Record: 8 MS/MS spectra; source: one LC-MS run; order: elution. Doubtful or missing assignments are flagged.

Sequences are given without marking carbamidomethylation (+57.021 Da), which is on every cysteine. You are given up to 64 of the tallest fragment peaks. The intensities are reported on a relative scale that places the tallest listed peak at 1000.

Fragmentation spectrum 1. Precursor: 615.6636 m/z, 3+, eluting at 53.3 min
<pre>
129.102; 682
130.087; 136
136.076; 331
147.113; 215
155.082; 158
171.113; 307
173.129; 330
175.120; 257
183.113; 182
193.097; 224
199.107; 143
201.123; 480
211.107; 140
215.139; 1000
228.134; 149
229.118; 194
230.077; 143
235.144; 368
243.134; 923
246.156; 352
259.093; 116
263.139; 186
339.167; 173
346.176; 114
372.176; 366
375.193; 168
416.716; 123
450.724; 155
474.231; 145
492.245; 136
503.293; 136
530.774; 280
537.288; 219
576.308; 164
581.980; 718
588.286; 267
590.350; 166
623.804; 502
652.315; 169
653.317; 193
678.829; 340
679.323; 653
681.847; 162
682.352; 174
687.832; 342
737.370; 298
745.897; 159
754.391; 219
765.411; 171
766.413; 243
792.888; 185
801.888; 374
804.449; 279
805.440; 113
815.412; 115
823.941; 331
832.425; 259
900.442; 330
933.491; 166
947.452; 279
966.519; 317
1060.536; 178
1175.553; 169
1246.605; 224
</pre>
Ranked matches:
- TPGVKPGQFEDVSKVEK 0.99
Explained peaks:
- y1, 147.113
- y5, 590.350
- y7, 804.449
- y8, 933.491
- y12++, 681.847
- y13++, 745.897
- y15++, 823.941
- y16+++, 581.980
- b2, 199.107
- y1-H2O, 129.102
- y1-NH3, 130.087
- a2, 171.113
- a3, 228.134
- y12++ M+1, 682.352

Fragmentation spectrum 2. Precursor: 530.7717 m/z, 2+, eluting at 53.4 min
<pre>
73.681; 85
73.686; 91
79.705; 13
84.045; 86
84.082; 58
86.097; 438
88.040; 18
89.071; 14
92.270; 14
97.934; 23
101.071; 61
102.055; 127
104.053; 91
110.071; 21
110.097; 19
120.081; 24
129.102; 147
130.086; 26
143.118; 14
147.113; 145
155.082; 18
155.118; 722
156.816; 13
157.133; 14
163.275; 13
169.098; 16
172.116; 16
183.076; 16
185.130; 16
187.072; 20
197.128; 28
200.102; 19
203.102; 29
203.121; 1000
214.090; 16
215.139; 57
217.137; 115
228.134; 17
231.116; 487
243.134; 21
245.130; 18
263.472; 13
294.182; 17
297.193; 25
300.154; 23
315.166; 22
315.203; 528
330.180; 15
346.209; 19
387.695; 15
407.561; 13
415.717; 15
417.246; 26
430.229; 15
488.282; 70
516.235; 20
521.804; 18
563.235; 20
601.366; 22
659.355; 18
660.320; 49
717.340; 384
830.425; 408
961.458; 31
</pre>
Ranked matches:
- VMLGETDPAK 0.99
Explained peaks:
- y1, 147.113
- y3, 315.203
- y4, 430.229
- y6, 660.320
- y7, 717.340
- y8, 830.425
- y8++, 415.717
- y9, 961.458
- b2, 231.116
- y1-H2O, 129.102
- y1-NH3, 130.086
- y3-H2O, 297.193
- a2, 203.121
- internal PA, 169.098
- internal GE, 187.072
- internal ML-CO, 217.137
- internal ML, 245.130
- internal LGE, 300.154
- Imm-E-H2O, 84.045
- Imm-K-NH3, 84.082
- Imm-L/I, 86.097
- Imm-D, 88.040
- Imm-E, 102.055
- Imm-M, 104.053

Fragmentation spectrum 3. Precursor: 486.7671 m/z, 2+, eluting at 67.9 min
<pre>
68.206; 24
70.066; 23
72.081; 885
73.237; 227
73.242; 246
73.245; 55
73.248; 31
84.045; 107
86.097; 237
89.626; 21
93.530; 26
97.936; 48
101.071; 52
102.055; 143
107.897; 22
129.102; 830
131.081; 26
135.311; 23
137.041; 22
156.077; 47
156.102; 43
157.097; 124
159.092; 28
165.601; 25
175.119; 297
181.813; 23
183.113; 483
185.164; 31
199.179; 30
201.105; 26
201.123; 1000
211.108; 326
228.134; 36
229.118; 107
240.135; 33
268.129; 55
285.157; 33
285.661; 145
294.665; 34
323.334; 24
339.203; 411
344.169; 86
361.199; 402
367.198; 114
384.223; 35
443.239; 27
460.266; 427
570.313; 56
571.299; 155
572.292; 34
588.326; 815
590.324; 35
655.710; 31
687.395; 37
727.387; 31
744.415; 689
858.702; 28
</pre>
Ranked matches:
- EVGVQVWR 0.99
Explained peaks:
- y1, 175.119
- y2, 361.199
- y3, 460.266
- y4, 588.326
- y4++, 294.665
- y5, 687.395
- y6, 744.415
- b2, 229.118
- y2-NH3, 344.169
- y3-NH3, 443.239
- y4-H2O, 570.313
- y4-NH3, 571.299
- y6-NH3, 727.387
- b2-H2O, 211.108
- b3-H2O, 268.129
- b4-H2O, 367.198
- a1, 102.055
- a2, 201.123
- internal VG-CO, 129.102
- internal VG, 157.097
- internal VQ, 228.134
- internal GVQ, 285.157
- internal VGVQ, 384.223
- Imm-V, 72.081
- Imm-E-H2O, 84.045
- Imm-Q, 101.071
- Imm-W, 159.092

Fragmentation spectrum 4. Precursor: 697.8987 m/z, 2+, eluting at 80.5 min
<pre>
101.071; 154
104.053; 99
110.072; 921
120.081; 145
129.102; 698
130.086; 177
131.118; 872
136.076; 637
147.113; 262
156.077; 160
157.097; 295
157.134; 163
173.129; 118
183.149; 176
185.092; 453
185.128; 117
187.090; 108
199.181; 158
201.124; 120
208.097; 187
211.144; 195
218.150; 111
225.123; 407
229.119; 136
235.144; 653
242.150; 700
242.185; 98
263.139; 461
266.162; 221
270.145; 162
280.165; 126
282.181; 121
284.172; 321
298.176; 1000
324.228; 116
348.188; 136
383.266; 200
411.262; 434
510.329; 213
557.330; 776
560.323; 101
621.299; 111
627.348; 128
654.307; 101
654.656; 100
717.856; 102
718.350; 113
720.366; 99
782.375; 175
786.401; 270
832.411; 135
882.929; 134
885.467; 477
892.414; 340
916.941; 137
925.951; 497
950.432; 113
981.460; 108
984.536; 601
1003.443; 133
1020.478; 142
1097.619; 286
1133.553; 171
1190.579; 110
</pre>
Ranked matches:
- SPIIVVNDPEIAK 0.99
Explained peaks:
- y1, 147.113
- y2, 218.150
- y5, 557.330
- y7, 786.401
- y8, 885.467
- y9, 984.536
- y10, 1097.619
- b2, 185.092
- b3, 298.176
- b4, 411.262
- b5, 510.329
- y1-H2O, 129.102
- y1-NH3, 130.086
- y2-NH3, 201.124
- b3-H2O, 280.165
- a2, 157.097
- a4, 383.266
- internal PII, 324.228

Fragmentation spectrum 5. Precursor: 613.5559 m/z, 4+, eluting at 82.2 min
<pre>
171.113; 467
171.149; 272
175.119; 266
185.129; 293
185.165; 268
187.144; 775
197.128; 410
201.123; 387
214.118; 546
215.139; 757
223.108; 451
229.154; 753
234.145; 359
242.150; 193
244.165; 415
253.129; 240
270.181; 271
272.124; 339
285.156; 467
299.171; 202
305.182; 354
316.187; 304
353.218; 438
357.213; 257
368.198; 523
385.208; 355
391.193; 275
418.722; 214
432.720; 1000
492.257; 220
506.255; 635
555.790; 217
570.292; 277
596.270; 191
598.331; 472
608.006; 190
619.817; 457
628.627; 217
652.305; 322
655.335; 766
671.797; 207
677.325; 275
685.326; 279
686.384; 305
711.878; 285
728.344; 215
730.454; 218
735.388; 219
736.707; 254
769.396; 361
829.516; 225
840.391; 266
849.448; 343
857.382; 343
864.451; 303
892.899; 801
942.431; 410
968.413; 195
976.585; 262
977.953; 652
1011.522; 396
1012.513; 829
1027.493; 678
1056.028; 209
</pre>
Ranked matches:
- VNAIVAVAEELHRENYHDSER 0.99
Explained peaks:
- y1, 175.119
- y3, 391.193
- y10++, 671.797
- y11++, 728.344
- y13++, 857.382
- y14++, 892.899
- y15++, 942.431
- y15+++, 628.627
- y16++, 977.953
- y16+++, 652.305
- y17++, 1027.493
- y17+++, 685.326
- b2, 214.118
- b3, 285.156
- internal AVA, 242.150
- internal VAV, 270.181
- internal NAI, 299.171
Apparently also in the isolation window: RLNVDHEFVQAIIASK (3+, m/z 614.01): y2 234.145, y3 305.182, b5 598.331, b6 735.388, y8 829.516, y9 976.585

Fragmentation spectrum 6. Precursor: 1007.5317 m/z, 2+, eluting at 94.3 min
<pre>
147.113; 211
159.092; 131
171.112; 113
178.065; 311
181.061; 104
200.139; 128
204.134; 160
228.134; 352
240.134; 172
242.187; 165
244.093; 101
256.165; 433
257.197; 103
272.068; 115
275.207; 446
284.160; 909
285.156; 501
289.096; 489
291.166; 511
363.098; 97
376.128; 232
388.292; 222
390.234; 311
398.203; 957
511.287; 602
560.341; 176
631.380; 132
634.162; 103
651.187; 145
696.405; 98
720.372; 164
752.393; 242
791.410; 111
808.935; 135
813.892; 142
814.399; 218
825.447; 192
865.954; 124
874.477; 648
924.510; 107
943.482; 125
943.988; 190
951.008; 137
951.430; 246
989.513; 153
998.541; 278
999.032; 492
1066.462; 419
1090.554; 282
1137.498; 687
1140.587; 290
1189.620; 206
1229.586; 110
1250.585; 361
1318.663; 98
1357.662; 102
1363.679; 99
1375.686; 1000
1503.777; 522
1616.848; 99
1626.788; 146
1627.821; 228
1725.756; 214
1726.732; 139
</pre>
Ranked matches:
- (ac)-AGLNIKGEVTDGWNEIKK 0.99
Explained peaks:
- y1, 147.113
- y2, 275.207
- y3, 388.292
- y5, 631.380
- y7, 874.477
- y8, 989.513
- y9, 1090.554
- y10, 1189.620
- y11, 1318.663
- y12, 1375.686
- y13, 1503.777
- y13++, 752.393
- y14++, 808.935
- y15++, 865.954
- y17++, 951.008
- b3, 284.160
- b4, 398.203
- b5, 511.287
- b7, 696.405
- b8, 825.447
- b9, 924.510
- b11, 1140.587
- b15, 1626.788
- b15++, 813.892
- y2-H2O, 257.197
- y12-H2O, 1357.662
- a3, 256.165
- internal GL, 171.112
- internal LN-CO, 200.139
- internal LN, 228.134
- internal IK, 242.187
- internal NE, 244.093
- internal GLN, 285.156
- Imm-W, 159.092
- b15++ M+1, 814.399

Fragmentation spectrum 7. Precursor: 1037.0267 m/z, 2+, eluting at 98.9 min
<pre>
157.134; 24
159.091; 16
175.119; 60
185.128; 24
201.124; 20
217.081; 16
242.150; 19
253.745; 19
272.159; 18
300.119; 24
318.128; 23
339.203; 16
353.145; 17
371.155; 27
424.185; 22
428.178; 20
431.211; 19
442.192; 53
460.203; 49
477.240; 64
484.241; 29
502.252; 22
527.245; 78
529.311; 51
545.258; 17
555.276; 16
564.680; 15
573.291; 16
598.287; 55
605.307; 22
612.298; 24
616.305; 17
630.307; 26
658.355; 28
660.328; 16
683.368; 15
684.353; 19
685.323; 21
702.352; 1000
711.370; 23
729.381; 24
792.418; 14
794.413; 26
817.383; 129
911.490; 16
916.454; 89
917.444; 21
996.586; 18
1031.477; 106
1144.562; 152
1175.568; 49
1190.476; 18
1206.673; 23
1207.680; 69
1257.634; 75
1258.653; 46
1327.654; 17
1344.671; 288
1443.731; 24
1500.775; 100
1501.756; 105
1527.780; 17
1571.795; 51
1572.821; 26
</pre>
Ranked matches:
- AISETAGVSLLDVDPGASTNR 0.99
Explained peaks:
- y1, 175.119
- y4, 477.240
- y6, 605.307
- y7, 702.352
- y8, 817.383
- y9, 916.454
- y10, 1031.477
- y11, 1144.562
- y12, 1257.634
- y13, 1344.671
- y14, 1443.731
- y15, 1500.775
- y16, 1571.795
- b2, 185.128
- b3, 272.159
- b5, 502.252
- b6, 573.291
- b7, 630.307
- b8, 729.381
- y7-H2O, 684.353
- y7-NH3, 685.323
- y13-NH3, 1327.654
- b5-H2O, 484.241
- b6-H2O, 555.276
- b7-H2O, 612.298
- b8-H2O, 711.370
- b10-H2O, 911.490
- a2, 157.134
- internal IS, 201.124
- internal SE, 217.081
- internal SET-H2O, 300.119
- internal SET, 318.128
- internal ISET, 431.211

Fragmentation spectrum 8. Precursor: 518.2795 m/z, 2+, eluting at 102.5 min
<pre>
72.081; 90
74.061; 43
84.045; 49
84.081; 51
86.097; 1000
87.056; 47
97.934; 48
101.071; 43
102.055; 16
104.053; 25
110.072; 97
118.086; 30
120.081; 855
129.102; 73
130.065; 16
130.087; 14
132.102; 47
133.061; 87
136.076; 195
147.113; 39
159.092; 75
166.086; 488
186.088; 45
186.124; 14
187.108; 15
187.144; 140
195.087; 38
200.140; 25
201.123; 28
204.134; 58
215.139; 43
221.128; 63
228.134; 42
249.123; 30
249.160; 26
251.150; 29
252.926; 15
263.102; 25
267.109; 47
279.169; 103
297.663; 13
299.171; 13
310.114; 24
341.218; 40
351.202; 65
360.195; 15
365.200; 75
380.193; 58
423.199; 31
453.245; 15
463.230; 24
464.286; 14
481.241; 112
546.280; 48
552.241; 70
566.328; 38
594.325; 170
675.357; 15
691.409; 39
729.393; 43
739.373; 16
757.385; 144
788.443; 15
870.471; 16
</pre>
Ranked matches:
- HLEYTLFL 0.75
- HLETYLFL 0.10
Two adjacent residues could be the other way round.
Explained peaks for the first candidate:
- y1, 132.102
- y2, 279.169
- b2, 251.150
- b3, 380.193
- b6, 757.385
- b6-H2O, 739.373
- a6, 729.393
- internal TL-CO, 187.144
- internal TL, 215.139
- Imm-T, 74.061
- Imm-E-H2O, 84.045
- Imm-L/I, 86.097
- Imm-E, 102.055
- Imm-H, 110.072
- Imm-F, 120.081
- Imm-Y, 136.076

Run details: The specimen is from Nematostella vectensis. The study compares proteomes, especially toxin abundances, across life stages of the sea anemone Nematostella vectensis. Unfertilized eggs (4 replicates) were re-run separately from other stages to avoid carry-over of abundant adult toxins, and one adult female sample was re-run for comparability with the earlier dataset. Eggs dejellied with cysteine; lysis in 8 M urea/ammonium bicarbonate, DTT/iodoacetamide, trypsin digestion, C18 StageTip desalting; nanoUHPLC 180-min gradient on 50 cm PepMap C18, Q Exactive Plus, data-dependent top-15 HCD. Protease for the digest: trypsin. Spectra were acquired by HCD fragmentation.